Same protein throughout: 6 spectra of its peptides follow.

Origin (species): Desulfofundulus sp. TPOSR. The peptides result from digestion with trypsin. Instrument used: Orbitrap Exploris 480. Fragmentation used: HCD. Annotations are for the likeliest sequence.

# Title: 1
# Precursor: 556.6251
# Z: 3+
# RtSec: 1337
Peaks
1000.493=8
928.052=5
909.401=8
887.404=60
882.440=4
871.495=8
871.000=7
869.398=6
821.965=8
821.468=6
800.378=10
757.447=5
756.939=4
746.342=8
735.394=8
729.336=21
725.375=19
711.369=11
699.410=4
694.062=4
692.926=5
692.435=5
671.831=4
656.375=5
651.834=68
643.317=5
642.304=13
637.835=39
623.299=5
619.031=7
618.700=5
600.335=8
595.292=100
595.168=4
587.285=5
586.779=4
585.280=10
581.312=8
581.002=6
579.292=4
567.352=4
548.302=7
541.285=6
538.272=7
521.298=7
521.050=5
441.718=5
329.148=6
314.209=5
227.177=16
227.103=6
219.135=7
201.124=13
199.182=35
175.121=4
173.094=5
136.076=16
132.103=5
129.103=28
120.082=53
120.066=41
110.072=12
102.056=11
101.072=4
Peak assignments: {"120.07": "y1 +T", "219.14": "y2 +V", "329.15": "b3 +AEQ", "579.29": "b5 +LH", "735.39": "b6 +R", "538.27": "b9^2 +PQD", "595.29": "b10^2 +N", "651.83": "b11^2 +I", "725.38": "b12^2 +F", "102.06": "y1-H2O", "201.12": "y2-H2O", "586.78": "b10-NH3^2", "643.32": "b11-NH3^2", "173.09": "a2", "101.07": "imm(Q)", "110.07": "imm(H)", "120.08": "imm(F)", "587.29": "b10-NH3^2 iso1"}
Candidate peptides:
- AEQLHRPQDNIFVT, 99%

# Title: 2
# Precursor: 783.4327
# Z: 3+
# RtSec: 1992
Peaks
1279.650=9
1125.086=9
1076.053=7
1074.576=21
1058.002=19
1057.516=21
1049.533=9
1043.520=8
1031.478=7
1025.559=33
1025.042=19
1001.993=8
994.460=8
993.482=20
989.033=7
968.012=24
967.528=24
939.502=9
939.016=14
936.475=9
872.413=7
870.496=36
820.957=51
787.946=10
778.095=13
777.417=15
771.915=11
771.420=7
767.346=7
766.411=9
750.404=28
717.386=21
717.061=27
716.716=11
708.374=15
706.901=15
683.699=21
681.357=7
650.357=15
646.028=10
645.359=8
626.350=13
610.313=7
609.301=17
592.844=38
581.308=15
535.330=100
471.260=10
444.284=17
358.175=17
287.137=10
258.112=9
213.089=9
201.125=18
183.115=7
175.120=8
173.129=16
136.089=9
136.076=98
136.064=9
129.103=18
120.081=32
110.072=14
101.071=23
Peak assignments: {"175.12": "y1 +R", "535.33": "y9^2", "592.84": "y10^2 +D", "650.36": "y11^2 +N[Deamidated]", "706.90": "y12^2 +I", "771.42": "y13^2 +E", "820.96": "y14^2 +V", "870.50": "y15^2 +V", "939.02": "y16^2 +H", "967.53": "y17^2 +G", "1025.04": "y18^2 +D", "683.70": "y18^3", "1074.58": "y19^2 +V", "716.72": "y19^3", "750.40": "y20^3 +T", "201.13": "b2 +VT", "609.30": "b6", "708.37": "b7 +V", "936.48": "b9 +VE", "183.12": "b2-H2O", "173.13": "a2", "581.31": "a6", "777.42": "precursor-H2O^3", "110.07": "imm(H)"}
Candidate peptides:
- VTVDGHVVEIN[Deamidated]DARNILEVVR, 90%

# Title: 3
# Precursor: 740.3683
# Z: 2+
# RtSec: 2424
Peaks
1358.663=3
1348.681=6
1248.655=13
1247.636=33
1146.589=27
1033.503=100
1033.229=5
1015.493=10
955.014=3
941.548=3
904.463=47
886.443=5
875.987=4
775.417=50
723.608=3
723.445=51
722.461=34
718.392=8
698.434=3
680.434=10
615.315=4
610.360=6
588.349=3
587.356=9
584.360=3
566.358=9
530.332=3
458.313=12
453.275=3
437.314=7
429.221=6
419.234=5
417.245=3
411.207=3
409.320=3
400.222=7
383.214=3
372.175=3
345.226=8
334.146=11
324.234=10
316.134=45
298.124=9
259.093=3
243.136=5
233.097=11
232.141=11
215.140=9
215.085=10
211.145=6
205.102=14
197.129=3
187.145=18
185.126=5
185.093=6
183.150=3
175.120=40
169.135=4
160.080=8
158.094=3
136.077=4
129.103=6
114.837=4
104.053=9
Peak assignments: {"175.12": "y1 +R", "232.14": "y2 +G", "345.23": "y3 +L", "458.31": "y4 +L", "587.36": "y5 +E", "718.39": "y6 +M", "775.42": "y7 +G", "904.46": "y8 +E", "1033.50": "y9 +E", "1146.59": "y10 +I", "1247.64": "y11 +T", "1348.68": "y12 +T", "233.10": "b2 +MT", "334.15": "b3 +T", "158.09": "y1-NH3", "886.44": "y8-H2O", "1015.49": "y9-H2O", "615.32": "y11-H2O^2", "215.09": "b2-H2O", "316.13": "b3-H2O", "429.22": "b4-H2O", "205.10": "a2", "187.15": "int TI-CO", "197.13": "int TI-H2O", "215.14": "int TI", "243.14": "int IE", "259.09": "int EE", "372.18": "int IEE", "104.05": "imm(M)"}
Candidate peptides:
- MTTIEEGMELLGR, 99%

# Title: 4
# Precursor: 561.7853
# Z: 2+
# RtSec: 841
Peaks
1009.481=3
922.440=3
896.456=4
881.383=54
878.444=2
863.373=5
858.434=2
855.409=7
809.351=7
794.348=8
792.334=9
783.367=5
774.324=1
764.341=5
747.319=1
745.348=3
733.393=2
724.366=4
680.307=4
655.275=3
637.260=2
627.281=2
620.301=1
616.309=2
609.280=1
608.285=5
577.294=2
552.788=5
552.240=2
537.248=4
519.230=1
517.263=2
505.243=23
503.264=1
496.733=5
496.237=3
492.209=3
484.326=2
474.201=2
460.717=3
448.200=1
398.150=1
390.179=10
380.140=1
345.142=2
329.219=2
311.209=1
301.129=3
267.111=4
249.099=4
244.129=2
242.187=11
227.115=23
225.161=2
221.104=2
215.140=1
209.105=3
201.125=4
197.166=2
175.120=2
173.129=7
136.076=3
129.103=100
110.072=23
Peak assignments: {"227.12": "y2 +HA", "390.18": "y3 +Y", "537.25": "y4 +F", "608.29": "y5 +A", "794.35": "y7 +GE", "881.38": "y8 +S", "1009.48": "y9 +K", "505.24": "y9^2", "242.19": "b2 +IK", "329.22": "b3 +S", "733.39": "b7", "896.46": "b8 +Y", "517.26": "b9^2 +H", "209.11": "y2-H2O", "863.37": "y8-H2O", "496.24": "y9-H2O^2", "496.73": "y9-NH3^2", "225.16": "b2-NH3", "311.21": "b3-H2O", "878.44": "b8-H2O", "301.13": "int YH", "345.14": "int SGEA", "448.20": "int FYH", "110.07": "imm(H)", "136.08": "imm(Y)"}
Candidate peptides:
- IKSGEAFYHA, 99%

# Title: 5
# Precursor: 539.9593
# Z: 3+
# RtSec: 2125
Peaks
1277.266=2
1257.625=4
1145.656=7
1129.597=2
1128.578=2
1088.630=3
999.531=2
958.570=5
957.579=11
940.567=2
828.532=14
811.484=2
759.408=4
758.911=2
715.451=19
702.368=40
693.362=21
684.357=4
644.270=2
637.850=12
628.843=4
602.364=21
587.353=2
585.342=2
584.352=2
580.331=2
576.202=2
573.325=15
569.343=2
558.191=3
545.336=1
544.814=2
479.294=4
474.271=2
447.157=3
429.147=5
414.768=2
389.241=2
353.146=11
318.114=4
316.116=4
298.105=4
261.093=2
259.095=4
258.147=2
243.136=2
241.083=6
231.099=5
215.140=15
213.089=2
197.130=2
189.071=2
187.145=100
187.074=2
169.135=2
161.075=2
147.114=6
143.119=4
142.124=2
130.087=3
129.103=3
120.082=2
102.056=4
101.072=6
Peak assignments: {"147.11": "y1 +K", "389.24": "y3 +LE", "602.36": "y5 +GR", "715.45": "y6 +L", "828.53": "y7 +L", "414.77": "y7^2", "957.58": "y8 +E", "479.29": "y8^2", "1088.63": "y9 +M", "544.81": "y9^2", "573.33": "y10^2 +G", "637.85": "y11^2 +E", "702.37": "y12^2 +E", "758.91": "y13^2 +I", "215.14": "b2 +TI", "129.10": "y1-H2O", "130.09": "y1-NH3", "258.15": "y2-H2O", "584.35": "y5-H2O", "585.34": "y5-NH3", "628.84": "y11-H2O^2", "693.36": "y12-H2O^2", "197.13": "b2-H2O", "187.15": "a2", "161.08": "int GM-CO", "187.07": "int EG", "189.07": "int GM", "231.10": "int EE-CO", "241.08": "int EE-H2O", "243.14": "int IE", "259.10": "int EE", "261.09": "int ME", "298.11": "int EEG-H2O", "316.12": "int EEG", "318.11": "int EGM", "447.16": "int EEGM", "102.06": "imm(E)", "759.41": "y13^2 iso1"}
Candidate peptides:
- TIEEGMELLGRLEK, 99%

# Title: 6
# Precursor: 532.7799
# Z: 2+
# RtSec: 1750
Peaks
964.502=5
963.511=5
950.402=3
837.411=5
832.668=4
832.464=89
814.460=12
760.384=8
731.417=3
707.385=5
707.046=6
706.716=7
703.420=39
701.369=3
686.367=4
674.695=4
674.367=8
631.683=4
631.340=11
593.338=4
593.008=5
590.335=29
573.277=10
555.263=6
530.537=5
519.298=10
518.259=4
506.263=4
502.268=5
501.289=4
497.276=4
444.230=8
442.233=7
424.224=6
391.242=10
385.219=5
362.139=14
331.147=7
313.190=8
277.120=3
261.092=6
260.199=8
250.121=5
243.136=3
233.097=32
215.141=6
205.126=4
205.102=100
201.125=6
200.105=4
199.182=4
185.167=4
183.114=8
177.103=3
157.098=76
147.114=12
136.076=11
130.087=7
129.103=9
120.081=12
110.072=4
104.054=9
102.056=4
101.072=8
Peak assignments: {"147.11": "y1 +K", "260.20": "y2 +I", "391.24": "y3 +M", "519.30": "y4 +Q", "590.34": "y5 +A", "703.42": "y6 +L", "832.46": "y7 +E", "963.51": "y8 +M", "233.10": "b2 +TM", "362.14": "b3 +E", "129.10": "y1-H2O", "130.09": "y1-NH3", "501.29": "y4-H2O", "502.27": "y4-NH3", "814.46": "y7-H2O", "205.10": "a2", "200.11": "int AQ", "215.14": "int EL-CO", "243.14": "int EL", "261.09": "int ME", "313.19": "int LAQ", "331.15": "int AQM", "442.23": "int ELAQ", "444.23": "int LAQM", "101.07": "imm(Q)", "102.06": "imm(E)", "104.05": "imm(M)"}
Candidate peptides:
- TMELAQMIK, 99%

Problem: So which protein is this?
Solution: NAD(P)-dependent iron-only hydrogenase catalytic subunit (SAMN02745219_02958, A0A1M6KRP4, Desulfofundulus thermosubterraneus).

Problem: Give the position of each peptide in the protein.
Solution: VTVDGHVVEINDARNILEVVR (10-30), MTTIEEGMELLGR (278-290), TIEEGMELLGRLEK (280-293), TMELAQMIK (385-393), IKSGEAFYHA (488-497), AEQLHRPQDNIFVT (535-548).

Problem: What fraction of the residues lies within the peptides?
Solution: They cover 10% of the protein, 70 of its 678 residues.